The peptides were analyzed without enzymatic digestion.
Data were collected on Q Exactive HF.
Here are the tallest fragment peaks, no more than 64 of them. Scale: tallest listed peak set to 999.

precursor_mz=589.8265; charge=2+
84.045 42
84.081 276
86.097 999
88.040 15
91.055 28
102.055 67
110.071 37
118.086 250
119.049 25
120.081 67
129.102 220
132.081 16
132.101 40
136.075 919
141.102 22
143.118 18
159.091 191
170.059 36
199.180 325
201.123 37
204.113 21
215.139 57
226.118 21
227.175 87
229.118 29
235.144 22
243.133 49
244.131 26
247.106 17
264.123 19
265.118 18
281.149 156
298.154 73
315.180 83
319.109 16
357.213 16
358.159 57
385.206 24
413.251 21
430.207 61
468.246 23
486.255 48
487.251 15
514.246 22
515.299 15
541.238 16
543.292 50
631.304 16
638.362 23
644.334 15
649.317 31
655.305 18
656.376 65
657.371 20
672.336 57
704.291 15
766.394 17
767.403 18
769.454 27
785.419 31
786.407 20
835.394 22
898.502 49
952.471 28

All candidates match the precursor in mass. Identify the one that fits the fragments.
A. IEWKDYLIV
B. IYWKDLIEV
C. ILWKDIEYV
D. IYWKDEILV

Choice C, ILWKDIEYV. Match counts for b and y ions: 4 for A, 1 for B, 9 for C and 2 for D.

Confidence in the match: secure, 99%
Ions assigned:
84.045  Imm-E-H2O
84.081  Imm-K-NH3
86.097  Imm-L/I
88.040  Imm-D
102.055  Imm-E
118.086  y1+
136.075  Imm-Y
159.091  Imm-W
199.180  a2+
201.123  internal DI-CO
215.139  internal IE-CO
227.175  b2+
229.118  internal DI
243.133  internal IE
244.131  internal KD
281.149  y2+
315.180  internal WK
357.213  internal KDI
358.159  internal DIE
413.251  b3+
430.207  internal WKD
486.255  internal KDIE
543.292  internal LWKD
638.362  b5-H2O+
656.376  b5+
766.394  y6+
769.454  b6+
898.502  b7+
952.471  y7+